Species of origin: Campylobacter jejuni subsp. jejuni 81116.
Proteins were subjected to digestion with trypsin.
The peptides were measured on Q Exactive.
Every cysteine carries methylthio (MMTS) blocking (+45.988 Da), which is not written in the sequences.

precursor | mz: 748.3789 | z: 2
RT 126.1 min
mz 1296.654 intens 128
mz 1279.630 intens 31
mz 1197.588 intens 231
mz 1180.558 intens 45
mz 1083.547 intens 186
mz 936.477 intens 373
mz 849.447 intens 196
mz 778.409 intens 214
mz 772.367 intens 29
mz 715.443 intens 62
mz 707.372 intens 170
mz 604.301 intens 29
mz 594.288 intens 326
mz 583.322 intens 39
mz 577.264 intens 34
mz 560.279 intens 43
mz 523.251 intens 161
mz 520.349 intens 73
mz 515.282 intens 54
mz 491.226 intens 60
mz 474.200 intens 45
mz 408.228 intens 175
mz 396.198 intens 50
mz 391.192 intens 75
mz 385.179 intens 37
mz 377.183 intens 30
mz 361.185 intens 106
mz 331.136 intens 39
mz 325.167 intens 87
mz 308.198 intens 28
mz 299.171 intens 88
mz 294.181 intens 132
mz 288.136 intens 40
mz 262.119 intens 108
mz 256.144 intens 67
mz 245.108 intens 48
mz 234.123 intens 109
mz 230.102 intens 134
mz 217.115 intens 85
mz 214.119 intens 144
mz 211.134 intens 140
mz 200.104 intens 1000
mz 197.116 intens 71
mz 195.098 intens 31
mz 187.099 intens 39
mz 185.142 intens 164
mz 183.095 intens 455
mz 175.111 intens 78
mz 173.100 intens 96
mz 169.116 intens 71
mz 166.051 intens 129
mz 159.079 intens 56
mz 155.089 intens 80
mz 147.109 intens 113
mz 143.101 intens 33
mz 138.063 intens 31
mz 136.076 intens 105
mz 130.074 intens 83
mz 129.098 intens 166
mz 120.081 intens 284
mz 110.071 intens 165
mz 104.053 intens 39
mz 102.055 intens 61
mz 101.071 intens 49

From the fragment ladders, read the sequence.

The neutral mass of the precursor (m/z 748.3789, 2+) is 1494.743 Da.

y series (read from the C-terminus; start 19.018, water plus a proton):
y2 294.181: +275.163 = a gap that may be F + K (this step gives no order)
y3 408.228: +114.047 = N
y4 523.251: +115.023 = D
y5 594.288: +71.037 = A
y6 707.372: +113.084 = L/I
y7 778.409: +71.037 = A
y8 849.447: +71.038 = A
y9 936.477: +87.030 = S
y10 1083.547: +147.070 = F
y11 1197.588: +114.041 = N
y12 1296.654: +99.066 = V
What remains between the final y ion and the whole peptide (MH+)? 199.10 = a gap that may be A + Q (this step gives no order)

Here is the b series, read from the N-terminus and starting from a proton (1.007):
b2 200.104: +199.097 = a gap that may be A + Q (this step gives no order)
b3 299.171: +99.067 = V
b5 560.279: +261.108 = a gap that may be F + N (this step gives no order)

Combined: (199.097 Da)VNFSAALADN(275.163 Da). These steps give only the mass of each gap. Each L may be isoleucine.

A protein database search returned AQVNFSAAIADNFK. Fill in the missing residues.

- AQ: calculated 199.096, observed 199.097
- FK: calculated 275.163, observed 275.163
Total: 1494.747 Da calculated, 1494.743 Da from the precursor.

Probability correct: 0.99
Ions assigned: 101.07 [imm(Q)], 120.08 [imm(F)], 200.10 [b2], 214.12 [internal-VN], 234.12 [internal-NF-CO], 262.12 [internal-NF], 294.18 [y2], 299.17 [b3], 361.19 [internal-VNF], 377.18 [internal-FSAA], 408.23 [y3], 523.25 [y4], 560.28 [b5], 577.26 [y5-NH3], 594.29 [y5], 707.37 [y6], 772.37 [b8-NH3], 778.41 [y7], 849.45 [y8], 936.48 [y9], 1083.55 [y10], 1180.56 [y11-NH3], 1197.59 [y11], 1279.63 [y12-NH3], 1296.65 [y12]